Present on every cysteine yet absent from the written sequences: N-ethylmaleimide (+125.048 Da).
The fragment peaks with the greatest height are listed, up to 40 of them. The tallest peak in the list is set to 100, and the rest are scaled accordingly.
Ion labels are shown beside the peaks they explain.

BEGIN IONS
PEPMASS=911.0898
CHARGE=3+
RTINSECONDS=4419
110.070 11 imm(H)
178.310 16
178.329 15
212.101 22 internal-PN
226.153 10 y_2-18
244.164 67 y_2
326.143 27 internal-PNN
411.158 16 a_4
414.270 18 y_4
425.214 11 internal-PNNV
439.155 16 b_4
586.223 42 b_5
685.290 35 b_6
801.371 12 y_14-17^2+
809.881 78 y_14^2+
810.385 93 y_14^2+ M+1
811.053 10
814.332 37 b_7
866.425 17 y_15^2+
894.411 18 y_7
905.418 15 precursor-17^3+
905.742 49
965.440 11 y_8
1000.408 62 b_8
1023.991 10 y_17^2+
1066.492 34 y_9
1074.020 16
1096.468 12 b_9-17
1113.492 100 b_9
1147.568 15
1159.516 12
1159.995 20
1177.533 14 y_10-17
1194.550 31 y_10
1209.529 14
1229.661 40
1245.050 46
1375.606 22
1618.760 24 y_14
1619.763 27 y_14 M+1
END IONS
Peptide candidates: {"N[Deamidated]ADHFVEWIPNNVQTAHCDVAPK": "95%"}
Calculated monoisotopic mass: 2730.2497 Da | Error: -0.8 ppm | Explained intensity: 76% | Bond coverage: 12 of 22 | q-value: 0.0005

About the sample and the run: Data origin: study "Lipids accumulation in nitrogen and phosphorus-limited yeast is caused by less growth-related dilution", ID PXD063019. Organisms in this study: Yarrowia lipolytica and Rhodotorula toruloides. Cleavage enzyme: trypsin. Fragmentation was done with HCD.